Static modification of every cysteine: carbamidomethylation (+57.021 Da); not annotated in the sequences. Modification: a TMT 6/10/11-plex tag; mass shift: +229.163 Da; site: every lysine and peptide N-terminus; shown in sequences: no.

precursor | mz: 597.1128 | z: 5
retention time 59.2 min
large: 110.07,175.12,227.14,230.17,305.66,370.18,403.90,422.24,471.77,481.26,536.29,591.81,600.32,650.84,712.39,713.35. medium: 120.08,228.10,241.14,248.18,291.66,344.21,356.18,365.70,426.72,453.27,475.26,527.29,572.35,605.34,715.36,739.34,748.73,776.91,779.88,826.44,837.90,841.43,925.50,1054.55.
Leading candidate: NHEELKVDEETQEVLGNLRDR (confidence 0.99)
Elemental formula: C120[13C]8H211N35[15N]2O44; Monoisotopic mass: 2980.5620 Da; Explained intensity: 87%; Bonds covered: 15 of 20; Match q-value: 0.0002; Protein: 45 kDa calcium-binding protein (Sdf4, Q61112); Precursor neutral mass: 2980.528 Da
Fragment annotation: immonium H (110.07); y1 (175.12); cleaved tag (230.17); b2++ (241.14); b3++ (305.66); b1 (344.21); y6++ (365.70); b4++ (370.18); b6+++ (403.90); y7++ (422.24); b5++ (426.72); a2 (453.27); y8++ (471.77); b8+++ (475.26); b2 (481.26); y9-H2O++ (527.29); y9++ (536.29); int. KVD (572.35); y10-NH3++ (591.81); y10++ (600.32); b6++ (605.34); y11++ (650.84); b8++ (712.39); y6-NH3 (713.35); y12++ (715.36); b4 (739.34); b9++ (776.91); y13++ (779.88); y7-NH3 (826.44); b10++ (841.43); y8-NH3 (925.50); y9-NH3 (1054.55)

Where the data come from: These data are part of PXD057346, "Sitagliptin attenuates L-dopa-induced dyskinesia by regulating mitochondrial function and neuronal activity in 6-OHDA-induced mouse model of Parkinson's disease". Sample source (organism): Mus musculus. Proteins were cut into peptides with trypsin. The peptide ions were fragmented by HCD; the mass spectrometer was Orbitrap Exploris 240.